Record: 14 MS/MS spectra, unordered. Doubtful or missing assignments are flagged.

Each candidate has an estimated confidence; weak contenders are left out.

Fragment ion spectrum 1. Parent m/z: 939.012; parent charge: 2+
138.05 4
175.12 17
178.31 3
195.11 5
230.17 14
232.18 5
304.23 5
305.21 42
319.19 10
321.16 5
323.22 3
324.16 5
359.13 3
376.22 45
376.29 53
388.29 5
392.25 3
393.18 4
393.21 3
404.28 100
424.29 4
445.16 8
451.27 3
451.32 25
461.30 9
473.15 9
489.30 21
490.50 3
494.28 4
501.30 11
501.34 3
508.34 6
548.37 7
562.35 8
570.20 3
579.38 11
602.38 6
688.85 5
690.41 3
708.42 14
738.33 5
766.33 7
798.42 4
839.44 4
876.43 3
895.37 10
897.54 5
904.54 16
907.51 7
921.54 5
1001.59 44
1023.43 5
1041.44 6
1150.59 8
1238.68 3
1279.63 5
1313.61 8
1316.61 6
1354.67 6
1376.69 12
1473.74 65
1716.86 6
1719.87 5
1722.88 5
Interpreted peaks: 451.32: y1 +K[+304.2071], 579.38: y2 +Q, 708.42: y3 +E, 904.54: y5 +PV, 1001.59: y6 +P, 501.30: y6++, 1150.59: y7 +C[+45.9877], 1279.63: y8 +E, 1376.69: y9 +P, 688.85: y9++, 1473.74: y10 +P, 404.28: b1 +[+304.2071]-V, 501.34: b2 +P, 876.43: b5 +PEC[+45.9877], 562.35: y2-NH3, 690.41: y3-H2O, 376.29: a1, 195.11: internal PP, 324.16: internal PPE, 473.15: internal PPEC[+45.9877], 570.20: internal PPEC[+45.9877]P, 305.21: intact tag
Proposed sequence: [+304.2071]-VPPEC[+45.9877]PPVEQK[+304.2071]
Certainty: 90%
Runners-up: none close

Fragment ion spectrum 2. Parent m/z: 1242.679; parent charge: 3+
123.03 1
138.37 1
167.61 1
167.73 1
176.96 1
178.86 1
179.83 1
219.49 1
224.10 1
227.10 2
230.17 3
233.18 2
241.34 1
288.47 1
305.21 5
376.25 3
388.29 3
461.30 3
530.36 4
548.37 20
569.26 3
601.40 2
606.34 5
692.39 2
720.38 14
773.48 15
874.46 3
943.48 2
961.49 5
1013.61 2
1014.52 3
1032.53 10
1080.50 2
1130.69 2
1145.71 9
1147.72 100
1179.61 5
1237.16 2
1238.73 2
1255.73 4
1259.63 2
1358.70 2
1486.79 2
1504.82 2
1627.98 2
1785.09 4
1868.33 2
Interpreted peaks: 548.37: y2 +PK[+304.2071], 773.48: y5 +PGA, 1255.73: y10, 1785.09: y12 +PK[+304.2071], 376.25: b1 +[+304.2071]-A, 606.34: b3 +TE, 720.38: b4 +N, 874.46: b6 +PG, 961.49: b7 +S, 1032.53: b8 +A, 530.36: y2-H2O, 601.40: y3-H2O, 943.48: b7-H2O, 1014.52: b8-H2O, 692.39: a4, 569.26: internal PEVQD, 305.21: intact tag
Proposed sequence: [+304.2071]-ATENPGSAPEVQDAQAAPK[+304.2071]PGLSQPGAPK[+304.2071]
Certainty: 90%
Runners-up: none close
Intensity explained: 40%; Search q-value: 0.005

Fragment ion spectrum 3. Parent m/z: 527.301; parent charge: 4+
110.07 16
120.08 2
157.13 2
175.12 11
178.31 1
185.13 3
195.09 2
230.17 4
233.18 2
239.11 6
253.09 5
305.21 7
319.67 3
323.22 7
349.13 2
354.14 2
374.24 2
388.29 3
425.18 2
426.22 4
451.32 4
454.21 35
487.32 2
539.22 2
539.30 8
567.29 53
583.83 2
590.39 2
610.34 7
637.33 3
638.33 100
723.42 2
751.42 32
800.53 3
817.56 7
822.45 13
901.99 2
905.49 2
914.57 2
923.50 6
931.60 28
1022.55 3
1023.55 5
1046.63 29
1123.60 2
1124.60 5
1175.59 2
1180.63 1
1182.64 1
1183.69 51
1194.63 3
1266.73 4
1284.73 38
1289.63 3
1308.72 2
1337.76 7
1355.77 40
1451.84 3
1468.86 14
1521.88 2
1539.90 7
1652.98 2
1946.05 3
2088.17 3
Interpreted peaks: 175.12: y1 +R, 817.56: y4 +PLK[+304.2071], 931.60: y5 +N, 1046.63: y6 +D, 1183.69: y7 +H, 1284.73: y8 +T, 1355.77: y9 +A, 1468.86: y10 +L, 1539.90: y11 +A, 1652.98: y12 +L, 454.21: b1 +[+304.2071]-C[+45.9877], 567.29: b2 +L, 638.33: b3 +A, 751.42: b4 +L, 822.45: b5 +A, 923.50: b6 +T, 1175.59: b8 +HD, 1289.63: b9 +N, 590.39: y2-NH3, 800.53: y4-NH3, 914.57: y5-NH3, 583.83: y7-NH3++, 1266.73: y8-H2O, 1337.76: y9-H2O, 1521.88: y11-H2O, 905.49: b6-H2O, 426.22: a1, 539.30: a2, 610.34: a3, 723.42: a4, 157.13: internal LA-CO, 185.13: internal LA, 239.11: internal TH, 253.09: internal HD, 354.14: internal THD, 425.18: internal ATHD, 110.07: immonium H, 305.21: intact tag
Proposed sequence: [+304.2071]-C[+45.9877]LALATHDNPLK[+304.2071]R
Certainty: 90%
Runners-up: none close

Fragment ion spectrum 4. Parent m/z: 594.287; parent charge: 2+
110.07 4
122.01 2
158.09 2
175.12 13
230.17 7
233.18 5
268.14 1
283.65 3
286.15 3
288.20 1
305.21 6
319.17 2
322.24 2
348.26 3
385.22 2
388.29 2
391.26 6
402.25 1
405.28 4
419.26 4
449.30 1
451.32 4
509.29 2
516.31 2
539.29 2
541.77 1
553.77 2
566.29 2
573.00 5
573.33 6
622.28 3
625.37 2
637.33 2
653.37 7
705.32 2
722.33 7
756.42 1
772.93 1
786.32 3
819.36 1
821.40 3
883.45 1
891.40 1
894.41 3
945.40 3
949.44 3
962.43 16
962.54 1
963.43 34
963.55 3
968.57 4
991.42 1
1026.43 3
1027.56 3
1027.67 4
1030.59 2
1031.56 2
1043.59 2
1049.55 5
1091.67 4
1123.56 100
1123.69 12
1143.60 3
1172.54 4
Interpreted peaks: 175.12: y1 +R, 402.25: y3 +VQ, 622.28: y5 +AC[+45.9877], 419.26: b1 +[+304.2071]-N, 566.29: b2 +M[+15.9949], 637.33: b3 +A, 786.32: b4 +C[+45.9877], 158.09: y1-NH3, 286.15: y2-NH3, 385.22: y3-NH3, 705.32: y6-CH4SO, 573.33: b3-CH4SO, 722.33: b4-CH4SO, 821.40: b5-CH4SO, 391.26: a1, 305.21: intact tag
Proposed sequence: [+304.2071]-NM[+15.9949]AC[+45.9877]VQR
Certainty: 90%
Runners-up: none close

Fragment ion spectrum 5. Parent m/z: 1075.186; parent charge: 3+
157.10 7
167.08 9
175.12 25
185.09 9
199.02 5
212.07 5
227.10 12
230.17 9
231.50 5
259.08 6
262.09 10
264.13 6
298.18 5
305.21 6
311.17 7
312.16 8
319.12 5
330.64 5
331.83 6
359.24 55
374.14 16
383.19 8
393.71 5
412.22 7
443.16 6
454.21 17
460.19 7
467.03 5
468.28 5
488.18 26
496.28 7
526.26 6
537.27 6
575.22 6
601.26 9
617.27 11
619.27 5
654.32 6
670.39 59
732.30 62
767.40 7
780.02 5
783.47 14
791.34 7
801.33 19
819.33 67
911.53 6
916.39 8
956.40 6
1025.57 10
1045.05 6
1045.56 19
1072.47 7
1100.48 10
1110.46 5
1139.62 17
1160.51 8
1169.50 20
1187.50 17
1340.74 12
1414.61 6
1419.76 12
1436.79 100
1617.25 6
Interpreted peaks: 175.12: y1 +R, 359.24: y3 +AI, 670.39: y6 +PVD, 783.47: y7 +L, 911.53: y8 +Q, 1025.57: y9 +N, 1139.62: y10 +N, 1436.79: y13 +PSL, 454.21: b1 +[+304.2071]-C[+45.9877], 617.27: b2 +Y, 732.30: b3 +D, 819.33: b4 +S, 916.39: b5 +P, 1100.48: b7 +PS, 1187.50: b8 +S, 1419.76: y13-NH3, 801.33: b4-H2O, 1169.50: b8-H2O, 791.34: a4, 157.10: internal SP-CO, 167.08: internal SP-H2O, 185.09: internal SP, 227.10: internal PE, 262.09: internal M[+15.9949]N, 298.18: internal IPS, 312.16: internal PVD, 374.14: internal PEM[+15.9949], 383.19: internal PVDA, 412.22: internal NIPS, 488.18: internal PEM[+15.9949]N, 496.28: internal PVDAI, 526.26: internal PSLNN, 601.26: internal PEM[+15.9949]NI, 654.32: internal PSLNNQ, 305.21: intact tag
Proposed sequence: [+304.2071]-C[+45.9877]YDSPPSSPEM[+15.9949]NIPSLNNQLPVDAIR
Certainty: 90%
Runners-up: none close

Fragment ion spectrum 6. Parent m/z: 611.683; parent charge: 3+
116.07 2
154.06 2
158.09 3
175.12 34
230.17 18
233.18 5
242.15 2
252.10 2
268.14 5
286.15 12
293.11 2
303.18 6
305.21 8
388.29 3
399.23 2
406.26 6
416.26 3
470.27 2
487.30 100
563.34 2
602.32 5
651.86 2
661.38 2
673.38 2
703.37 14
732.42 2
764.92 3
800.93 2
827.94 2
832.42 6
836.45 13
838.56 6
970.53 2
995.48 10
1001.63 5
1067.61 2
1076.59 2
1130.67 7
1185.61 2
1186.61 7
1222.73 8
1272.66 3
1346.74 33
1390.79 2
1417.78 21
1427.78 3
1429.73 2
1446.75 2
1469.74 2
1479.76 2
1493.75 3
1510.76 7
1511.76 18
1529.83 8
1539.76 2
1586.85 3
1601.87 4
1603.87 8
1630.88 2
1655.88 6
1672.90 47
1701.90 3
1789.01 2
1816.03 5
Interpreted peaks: 175.12: y1 +R, 303.18: y2 +Q, 416.26: y3 +I, 487.30: y4 +A, 602.32: y5 +D, 703.37: y6 +T, 832.42: y7 +E, 995.48: y8 +Y, 1427.78: y9 +K[+304.2071], 406.26: b1 +[+304.2071]-T, 838.56: b2 +K[+304.2071], 1001.63: b3 +Y, 1130.67: b4 +E, 1346.74: b6 +TD, 1417.78: b7 +A, 158.09: y1-NH3, 286.15: y2-NH3, 399.23: y3-NH3, 470.27: y4-NH3, 242.15: internal IQ, 293.11: internal YE, 305.21: intact tag
Proposed sequence: [+304.2071]-TK[+304.2071]YETDAIQR
Certainty: 99%
Runners-up: none close
Intensity explained: 57%; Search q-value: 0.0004

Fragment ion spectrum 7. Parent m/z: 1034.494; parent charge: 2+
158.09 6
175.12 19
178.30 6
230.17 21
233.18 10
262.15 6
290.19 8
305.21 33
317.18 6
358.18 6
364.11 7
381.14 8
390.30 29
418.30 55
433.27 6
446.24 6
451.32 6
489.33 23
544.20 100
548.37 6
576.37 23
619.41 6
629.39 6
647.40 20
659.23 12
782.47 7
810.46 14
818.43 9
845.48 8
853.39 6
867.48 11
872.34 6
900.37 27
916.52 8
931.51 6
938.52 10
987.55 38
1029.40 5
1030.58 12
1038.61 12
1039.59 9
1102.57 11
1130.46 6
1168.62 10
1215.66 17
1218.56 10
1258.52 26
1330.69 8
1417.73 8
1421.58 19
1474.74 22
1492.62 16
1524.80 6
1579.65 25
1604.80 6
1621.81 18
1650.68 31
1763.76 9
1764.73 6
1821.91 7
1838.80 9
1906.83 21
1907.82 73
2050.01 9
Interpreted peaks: 175.12: y1 +R, 381.14: y3 +C[+45.9877]G, 544.20: y4 +Y, 659.23: y5 +D, 900.37: y7 +LQ, 1130.46: y9 +TE, 1258.52: y11 +GA, 1421.58: y12 +Y, 1492.62: y13 +A, 1579.65: y14 +S, 1650.68: y15 +A, 418.30: b1 +[+304.2071]-L, 489.33: b2 +A, 576.37: b3 +S, 647.40: b4 +A, 810.46: b5 +Y, 867.48: b6 +G, 938.52: b7 +A, 1168.62: b9 +TE, 158.09: y1-NH3, 364.11: y3-NH3, 629.39: b4-H2O, 390.30: a1, 548.37: a3, 619.41: a4, 782.47: a5, 305.21: intact tag
Proposed sequence: [+304.2071]-LASAYGATELQDYC[+45.9877]GR
Certainty: 90%
Runners-up: none close

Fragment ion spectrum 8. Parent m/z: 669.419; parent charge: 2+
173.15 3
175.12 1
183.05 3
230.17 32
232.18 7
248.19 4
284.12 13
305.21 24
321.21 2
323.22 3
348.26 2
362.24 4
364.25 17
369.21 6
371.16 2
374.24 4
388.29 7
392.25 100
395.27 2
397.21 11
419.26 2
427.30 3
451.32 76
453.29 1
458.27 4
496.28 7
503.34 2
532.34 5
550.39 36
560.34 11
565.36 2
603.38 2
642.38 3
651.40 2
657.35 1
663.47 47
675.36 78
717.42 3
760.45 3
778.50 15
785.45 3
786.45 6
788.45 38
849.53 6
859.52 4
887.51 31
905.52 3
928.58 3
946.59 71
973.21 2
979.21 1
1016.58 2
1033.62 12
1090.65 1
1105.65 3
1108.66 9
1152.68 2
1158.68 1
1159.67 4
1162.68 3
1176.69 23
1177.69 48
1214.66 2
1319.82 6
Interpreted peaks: 451.32: y1 +K[+304.2071], 550.39: y2 +V, 663.47: y3 +I, 778.50: y4 +D, 849.53: y5 +A, 946.59: y6 +P, 392.25: b1 +[+304.2071]-S, 560.34: b3 +PA, 675.36: b4 +D, 788.45: b5 +I, 887.51: b6 +V, 928.58: y6-H2O, 657.35: b4-H2O, 364.25: a1, 532.34: a3, 760.45: a5, 859.52: a6, 284.12: internal PAD, 397.21: internal PADI, 496.28: internal PADIV, 305.21: intact tag
Proposed sequence: [+304.2071]-SPADIVK[+304.2071]
Certainty: 99%
Runners-up: none close
Intensity explained: 72%; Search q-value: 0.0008

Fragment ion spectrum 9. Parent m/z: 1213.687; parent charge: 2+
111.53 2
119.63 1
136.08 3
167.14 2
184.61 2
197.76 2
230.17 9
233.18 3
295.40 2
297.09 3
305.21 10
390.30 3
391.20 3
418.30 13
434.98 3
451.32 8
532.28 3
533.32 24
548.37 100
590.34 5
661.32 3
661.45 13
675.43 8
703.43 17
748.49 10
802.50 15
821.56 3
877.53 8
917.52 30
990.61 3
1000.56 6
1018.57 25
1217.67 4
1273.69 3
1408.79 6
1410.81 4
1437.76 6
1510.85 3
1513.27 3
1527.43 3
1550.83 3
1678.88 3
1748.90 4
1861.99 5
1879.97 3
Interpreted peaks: 451.32: y1 +K[+304.2071], 548.37: y2 +P, 661.45: y3 +L, 748.49: y4 +S, 877.53: y5 +E, 990.61: y6 +I, 1408.79: y10, 418.30: b1 +[+304.2071]-L, 533.32: b2 +D, 590.34: b3 +G, 703.43: b4 +L, 802.50: b5 +V, 917.52: b6 +D, 1018.57: b7 +T, 1273.69: b10 +PTG, 1678.88: b13 +YIE, 1000.56: b7-H2O, 390.30: a1, 675.43: a4, 532.28: internal PTGYI, 661.32: internal PTGYIE, 136.08: immonium Y, 305.21: intact tag
Proposed sequence: [+304.2071]-LDGLVDTPTGYIESLPK[+304.2071]
Certainty: 99%
Runners-up: none close
Intensity explained: 81%; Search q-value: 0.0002

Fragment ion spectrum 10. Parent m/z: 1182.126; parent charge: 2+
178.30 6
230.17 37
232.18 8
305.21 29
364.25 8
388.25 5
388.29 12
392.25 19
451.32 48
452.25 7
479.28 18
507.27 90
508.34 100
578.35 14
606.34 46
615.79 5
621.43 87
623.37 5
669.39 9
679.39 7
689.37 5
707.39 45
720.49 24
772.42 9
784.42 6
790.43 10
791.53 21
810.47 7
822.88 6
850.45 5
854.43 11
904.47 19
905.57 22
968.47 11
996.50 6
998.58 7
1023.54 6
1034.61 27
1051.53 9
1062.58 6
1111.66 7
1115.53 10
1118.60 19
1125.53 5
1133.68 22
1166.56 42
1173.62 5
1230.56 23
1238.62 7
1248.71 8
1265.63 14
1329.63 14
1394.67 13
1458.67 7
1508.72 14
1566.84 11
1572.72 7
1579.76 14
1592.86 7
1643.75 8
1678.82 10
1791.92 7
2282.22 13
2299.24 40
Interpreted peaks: 451.32: y1 +K[+304.2071], 508.34: y2 +G, 621.43: y3 +L, 720.49: y4 +V, 791.53: y5 +A, 905.57: y6 +N, 1034.61: y7 +E, 1133.68: y8 +V, 1248.71: y9 +D, 392.25: b1 +[+304.2071]-S, 507.27: b2 +D, 606.34: b3 +V, 707.39: b4 +T, 854.43: b5 +M[+15.9949], 968.47: b6 +N, 1115.53: b7 +F, 1230.56: b8 +D, 1329.63: b9 +V, 1458.67: b10 +E, 1572.72: b11 +N, 1643.75: b12 +A, 1592.86: y12-CH4SO, 689.37: b4-H2O, 790.43: b5-CH4SO, 904.47: b6-CH4SO, 1051.53: b7-CH4SO, 1166.56: b8-CH4SO, 1265.63: b9-CH4SO, 1394.67: b10-CH4SO, 1508.72: b11-CH4SO, 1579.76: b12-CH4SO, 1678.82: b13-CH4SO, 1791.92: b14-CH4SO, 364.25: a1, 479.28: a2, 578.35: a3, 679.39: a4, 1173.62: precursor-NH3++, 305.21: intact tag
Proposed sequence: [+304.2071]-SDVTM[+15.9949]NFDVENAVLGK[+304.2071]
Certainty: 99%
Runners-up: none close
Intensity explained: 78%; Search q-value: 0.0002

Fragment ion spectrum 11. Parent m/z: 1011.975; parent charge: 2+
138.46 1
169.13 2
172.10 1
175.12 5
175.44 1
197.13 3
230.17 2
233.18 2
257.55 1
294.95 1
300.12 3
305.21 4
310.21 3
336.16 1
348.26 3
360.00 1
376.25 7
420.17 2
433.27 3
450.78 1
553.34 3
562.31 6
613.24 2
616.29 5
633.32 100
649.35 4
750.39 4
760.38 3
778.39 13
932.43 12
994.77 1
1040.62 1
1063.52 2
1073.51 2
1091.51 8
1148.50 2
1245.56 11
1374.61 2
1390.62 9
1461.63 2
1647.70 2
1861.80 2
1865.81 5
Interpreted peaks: 175.12: y1 +R, 633.32: y5, 932.43: y8 +PSD, 1148.50: y10 +SE, 1245.56: y11 +P, 1374.61: y12 +E, 1461.63: y13 +S, 1647.70: y15 +GE, 376.25: b1 +[+304.2071]-A, 433.27: b2 +G, 562.31: b3 +E, 649.35: b4 +S, 778.39: b5 +E, 1091.51: b8 +PSE, 1390.62: b11 +PSD, 420.17: y3-NH3, 616.29: y5-NH3, 760.38: b5-H2O, 1073.51: b8-H2O, 348.26: a1, 750.39: a5, 1063.52: a8, 169.13: internal PV-CO, 197.13: internal PV, 300.12: internal PSD, 310.21: internal PVL, 613.24: internal PSEPSD, 305.21: intact tag
Proposed sequence: [+304.2071]-AGESEPSEPSDPVLC[+45.9877]R
Certainty: 90%
Runners-up: none close

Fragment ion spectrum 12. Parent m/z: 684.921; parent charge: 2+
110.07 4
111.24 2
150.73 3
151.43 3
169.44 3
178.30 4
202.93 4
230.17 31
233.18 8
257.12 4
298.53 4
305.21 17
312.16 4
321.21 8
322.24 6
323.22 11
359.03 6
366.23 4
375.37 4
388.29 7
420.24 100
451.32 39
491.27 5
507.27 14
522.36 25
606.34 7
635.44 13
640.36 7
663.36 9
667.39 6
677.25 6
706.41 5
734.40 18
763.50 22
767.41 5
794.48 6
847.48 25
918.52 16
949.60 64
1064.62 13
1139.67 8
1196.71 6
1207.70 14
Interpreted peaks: 451.32: y1 +K[+304.2071], 522.36: y2 +A, 635.44: y3 +L, 763.50: y4 +Q, 949.60: y6 +SV, 420.24: b1 +[+304.2071]-D, 507.27: b2 +S, 606.34: b3 +V, 734.40: b4 +Q, 847.48: b5 +L, 918.52: b6 +A, 706.41: a4, 305.21: intact tag
Proposed sequence: [+304.2071]-DSVQLAK[+304.2071]
Certainty: 45%
Runners-up: [+304.2071]-DSVQALK[+304.2071] (30%)

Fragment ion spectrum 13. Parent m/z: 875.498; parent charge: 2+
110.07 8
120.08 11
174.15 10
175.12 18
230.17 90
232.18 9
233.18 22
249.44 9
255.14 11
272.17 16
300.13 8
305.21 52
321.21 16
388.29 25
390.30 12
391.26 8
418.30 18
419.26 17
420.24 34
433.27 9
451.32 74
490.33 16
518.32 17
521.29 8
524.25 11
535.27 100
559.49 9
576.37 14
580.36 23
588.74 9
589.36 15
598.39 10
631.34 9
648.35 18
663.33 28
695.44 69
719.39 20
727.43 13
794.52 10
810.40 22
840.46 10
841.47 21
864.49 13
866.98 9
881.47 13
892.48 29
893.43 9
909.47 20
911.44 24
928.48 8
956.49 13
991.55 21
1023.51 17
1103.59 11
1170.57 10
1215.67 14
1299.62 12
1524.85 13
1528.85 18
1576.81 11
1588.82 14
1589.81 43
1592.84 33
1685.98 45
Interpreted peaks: 451.32: y1 +K[+304.2071], 598.39: y2 +F, 695.44: y3 +P, 794.52: y4 +V, 419.26: b1 +[+304.2071]-N, 518.32: b2 +V, 589.36: b3 +A, 956.49: b6 +M[+15.9949]GY, 892.48: b6-CH4SO, 991.55: b7-CH4SO, 391.26: a1, 490.33: a2, 928.48: a6, 866.98: precursor-NH3++, 120.08: immonium F, 305.21: intact tag
Proposed sequence: [+304.2071]-NVAM[+15.9949]GYVPFK[+304.2071]
Certainty: 99%
Runners-up: none close
Intensity explained: 28%; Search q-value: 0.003

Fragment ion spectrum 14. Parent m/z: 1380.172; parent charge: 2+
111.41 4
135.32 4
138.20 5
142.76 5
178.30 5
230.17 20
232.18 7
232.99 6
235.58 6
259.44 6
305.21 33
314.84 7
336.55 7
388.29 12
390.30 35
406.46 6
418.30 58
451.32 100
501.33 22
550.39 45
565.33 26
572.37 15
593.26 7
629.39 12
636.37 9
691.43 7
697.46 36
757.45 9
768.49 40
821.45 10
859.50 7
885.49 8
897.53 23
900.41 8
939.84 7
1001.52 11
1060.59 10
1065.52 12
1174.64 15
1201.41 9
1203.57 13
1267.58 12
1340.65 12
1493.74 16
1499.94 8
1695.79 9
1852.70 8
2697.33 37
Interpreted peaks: 451.32: y1 +K[+304.2071], 550.39: y2 +V, 697.46: y3 +F, 768.49: y4 +A, 897.53: y5 +E, 1060.59: y6 +Y, 1174.64: y7 +N, 1493.74: y10 +GC[+45.9877]I, 418.30: b1 +[+304.2071]-L, 565.33: b2 +M[+15.9949], 636.37: b3 +A, 821.45: b5 +GQ, 1065.52: b7 +ED, 501.33: b2-CH4SO, 572.37: b3-CH4SO, 629.39: b4-CH4SO, 757.45: b5-CH4SO, 1001.52: b7-CH4SO, 390.30: a1, 305.21: intact tag
Proposed sequence: [+304.2071]-LM[+15.9949]AGQEDSNGC[+45.9877]INYEAFVK[+304.2071]
Certainty: 90%
Runners-up: none close

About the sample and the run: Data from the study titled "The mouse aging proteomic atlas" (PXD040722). Taxonomy: Mus musculus. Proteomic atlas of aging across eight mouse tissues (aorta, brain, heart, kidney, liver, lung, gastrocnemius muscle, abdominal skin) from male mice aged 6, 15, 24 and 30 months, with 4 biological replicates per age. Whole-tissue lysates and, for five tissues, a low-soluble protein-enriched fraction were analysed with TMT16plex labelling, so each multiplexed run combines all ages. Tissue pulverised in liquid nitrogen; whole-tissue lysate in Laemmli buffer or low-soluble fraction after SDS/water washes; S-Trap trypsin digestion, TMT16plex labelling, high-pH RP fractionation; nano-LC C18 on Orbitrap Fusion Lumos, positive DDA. Proteins were cut into peptides with trypsin. The data come from Orbitrap Fusion Lumos.